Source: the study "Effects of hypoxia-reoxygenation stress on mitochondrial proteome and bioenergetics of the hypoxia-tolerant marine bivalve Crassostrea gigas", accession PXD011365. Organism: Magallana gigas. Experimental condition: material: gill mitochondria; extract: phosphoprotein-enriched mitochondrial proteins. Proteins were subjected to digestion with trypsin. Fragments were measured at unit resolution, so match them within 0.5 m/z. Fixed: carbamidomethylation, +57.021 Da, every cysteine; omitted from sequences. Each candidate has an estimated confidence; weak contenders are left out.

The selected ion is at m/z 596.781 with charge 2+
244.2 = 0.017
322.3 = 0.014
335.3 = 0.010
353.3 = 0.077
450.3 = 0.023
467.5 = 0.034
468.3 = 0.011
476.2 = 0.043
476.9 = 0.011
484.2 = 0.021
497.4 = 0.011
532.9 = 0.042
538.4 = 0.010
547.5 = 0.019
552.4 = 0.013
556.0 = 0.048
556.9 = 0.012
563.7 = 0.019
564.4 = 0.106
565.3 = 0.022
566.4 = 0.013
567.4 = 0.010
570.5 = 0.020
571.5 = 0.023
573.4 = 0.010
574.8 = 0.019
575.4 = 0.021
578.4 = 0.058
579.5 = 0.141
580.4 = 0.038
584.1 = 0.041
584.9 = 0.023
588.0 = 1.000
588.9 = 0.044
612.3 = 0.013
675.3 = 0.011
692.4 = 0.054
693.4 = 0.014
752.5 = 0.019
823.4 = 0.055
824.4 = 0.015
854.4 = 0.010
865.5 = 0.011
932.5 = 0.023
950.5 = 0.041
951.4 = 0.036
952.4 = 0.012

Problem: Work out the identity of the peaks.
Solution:
prec-H2O(2+)	588.0
y4	564.4
b3-NH3	353.3
y6	823.4
y5	692.4
y7(2+)	476.2
y8(2+)	532.9
y3	450.3
y4 isotope	565.3
b4-NH3	484.2
y6 isotope	824.4
y5 isotope	693.4

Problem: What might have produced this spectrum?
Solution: QIQMQNQM(ox)R
Assignment confidence: confident
Not ruled out: none

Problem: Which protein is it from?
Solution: ribonuclease H (CGI_10021260, K1RAT8), residues 31 to 39 (other genes whose proteins hold it: 2).

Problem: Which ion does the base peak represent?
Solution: Ion: prec-H2O(2+). m/z: 588.0. Corresponds to the whole peptide after loss of water.